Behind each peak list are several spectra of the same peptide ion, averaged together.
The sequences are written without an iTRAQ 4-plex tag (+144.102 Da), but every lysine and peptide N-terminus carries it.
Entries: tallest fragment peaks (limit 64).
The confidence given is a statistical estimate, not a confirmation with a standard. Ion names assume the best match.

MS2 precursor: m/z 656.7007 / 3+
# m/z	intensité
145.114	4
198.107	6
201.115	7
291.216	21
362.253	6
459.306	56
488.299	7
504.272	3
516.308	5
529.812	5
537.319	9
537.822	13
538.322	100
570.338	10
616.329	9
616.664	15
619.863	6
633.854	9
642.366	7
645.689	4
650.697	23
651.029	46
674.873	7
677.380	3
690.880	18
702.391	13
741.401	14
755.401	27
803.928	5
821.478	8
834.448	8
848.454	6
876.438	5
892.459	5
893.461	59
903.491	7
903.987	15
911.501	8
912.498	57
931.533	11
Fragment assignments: 291.216: y1, 362.253: y2, 459.306: y3, 488.299: internal TKN, 504.272: b3-NH3, 529.812: y7-NH3++, 538.322: y7++, 570.338: y4-H2O, 633.854: b9++, 650.697: p-H2O+++, 651.029: p-NH3+++, 674.873: y10++, 690.880: b10++, 702.391: y5, 755.401: b11++, 803.928: b12++, 834.448: y13++, 876.438: b7-NH3, 893.461: b7
Best hit: RGYVASDTKNEPAK 0.99
PTMs: only the fixed ones | Chemical formula: C77[13C]9H142N23[15N]3O26 | Monoisotopic mass: 1967.0802 Da | Explained intensity: 66% | Backbone bonds with an ion: 8 of 13 | Residues the ladder does not order: G2-V4, A5-D7, T8-K9

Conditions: The sample derives from Plasmodium falciparum. The fragmentation method was HCD.